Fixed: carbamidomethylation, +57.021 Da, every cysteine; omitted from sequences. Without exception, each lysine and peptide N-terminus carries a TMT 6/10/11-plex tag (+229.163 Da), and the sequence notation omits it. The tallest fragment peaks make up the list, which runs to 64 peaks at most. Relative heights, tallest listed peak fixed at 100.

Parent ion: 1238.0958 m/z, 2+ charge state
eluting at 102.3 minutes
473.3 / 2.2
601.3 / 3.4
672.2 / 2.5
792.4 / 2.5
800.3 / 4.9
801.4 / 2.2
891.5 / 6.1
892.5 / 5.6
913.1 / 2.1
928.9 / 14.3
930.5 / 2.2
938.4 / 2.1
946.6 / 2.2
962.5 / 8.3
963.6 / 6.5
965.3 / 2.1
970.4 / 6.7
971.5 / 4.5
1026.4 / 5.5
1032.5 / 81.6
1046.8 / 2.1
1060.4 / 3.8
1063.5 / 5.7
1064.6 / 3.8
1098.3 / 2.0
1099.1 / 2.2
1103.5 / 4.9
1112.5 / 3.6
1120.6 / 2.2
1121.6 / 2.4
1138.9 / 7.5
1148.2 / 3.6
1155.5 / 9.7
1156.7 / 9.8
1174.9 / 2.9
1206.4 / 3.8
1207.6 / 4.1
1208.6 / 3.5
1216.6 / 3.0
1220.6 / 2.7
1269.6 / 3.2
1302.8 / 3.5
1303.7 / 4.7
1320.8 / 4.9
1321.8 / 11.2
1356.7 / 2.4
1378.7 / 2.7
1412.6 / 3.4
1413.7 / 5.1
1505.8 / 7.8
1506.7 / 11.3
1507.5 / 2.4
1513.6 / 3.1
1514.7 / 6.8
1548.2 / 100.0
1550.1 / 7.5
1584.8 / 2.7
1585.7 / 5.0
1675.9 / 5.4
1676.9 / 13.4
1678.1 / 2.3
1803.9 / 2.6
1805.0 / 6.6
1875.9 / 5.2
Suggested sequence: QAFTDVATGSLGQGLGAACGMAY, confident, 99%
Precursor error: -0.1 ppm; Matched intensity: 25%; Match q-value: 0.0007; Species: Homo sapiens; Precursor neutral mass: 2474.177 Da; Termini: one end was not made by the enzyme; Residues the ladder does not order: Q1-D5, G12-Q13, G14-L15, G16-A17, C19-Y23
Ion assignments:
473.3 / 2.2 <?>
601.3 / 3.4 <y5>
672.2 / 2.5 <y6>
792.4 / 2.5 <b5>
800.3 / 4.9 <y8>
801.4 / 2.2 <y8 M+1>
891.5 / 6.1 <b6>
892.5 / 5.6 <?>
913.1 / 2.1 <?>
928.9 / 14.3 <?>
930.5 / 2.2 <?>
938.4 / 2.1 <?>
946.6 / 2.2 <?>
962.5 / 8.3 <b7>
963.6 / 6.5 <b7 M+1>
965.3 / 2.1 <?>
970.4 / 6.7 <y10>
971.5 / 4.5 <y10 M+1>
1026.4 / 5.5 <?>
1032.5 / 81.6 <?>
1046.8 / 2.1 <?>
1060.4 / 3.8 <?>
1063.5 / 5.7 <b8>
1064.6 / 3.8 <b8 M+1>
1098.3 / 2.0 <?>
1099.1 / 2.2 <?>
1103.5 / 4.9 <b9-NH3>
1112.5 / 3.6 <?>
1120.6 / 2.2 <b9>
1121.6 / 2.4 <?>
1138.9 / 7.5 <?>
1148.2 / 3.6 <?>
1155.5 / 9.7 <y12>
1156.7 / 9.8 <?>
1174.9 / 2.9 <?>
1206.4 / 3.8 <?>
1207.6 / 4.1 <b10>
1208.6 / 3.5 <b10 M+1>
1216.6 / 3.0 <?>
1220.6 / 2.7 <?>
1269.6 / 3.2 <?>
1302.8 / 3.5 <b11-H2O>
1303.7 / 4.7 <b11-NH3>
1320.8 / 4.9 <b11>
1321.8 / 11.2 <?>
1356.7 / 2.4 <?>
1378.7 / 2.7 <?>
1412.6 / 3.4 <y15>
1413.7 / 5.1 <?>
1505.8 / 7.8 <b13>
1506.7 / 11.3 <?>
1507.5 / 2.4 <?>
1513.6 / 3.1 <y16>
1514.7 / 6.8 <?>
1548.2 / 100.0 <?>
1550.1 / 7.5 <?>
1584.8 / 2.7 <y17>
1585.7 / 5.0 <?>
1675.9 / 5.4 <b15>
1676.9 / 13.4 <?>
1678.1 / 2.3 <?>
1803.9 / 2.6 <b17>
1805.0 / 6.6 <?>
1875.9 / 5.2 <?>

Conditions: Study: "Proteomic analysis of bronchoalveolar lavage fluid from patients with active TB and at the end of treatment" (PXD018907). Origin (species): Homo sapiens. The sample: material: bronchoalveolar lavage fluid supernatant; mixed groups: active TB pretreatment and end of treatment in one TMT set; extract: albumin and IgG depleted, C18 StageTip fractionated peptides; fraction: fraction 6. Digestion was done with trypsin. MS/MS on Orbitrap Fusion Lumos, fragmentation by CID. Low-resolution MS/MS; allow 0.5 m/z on fragment masses.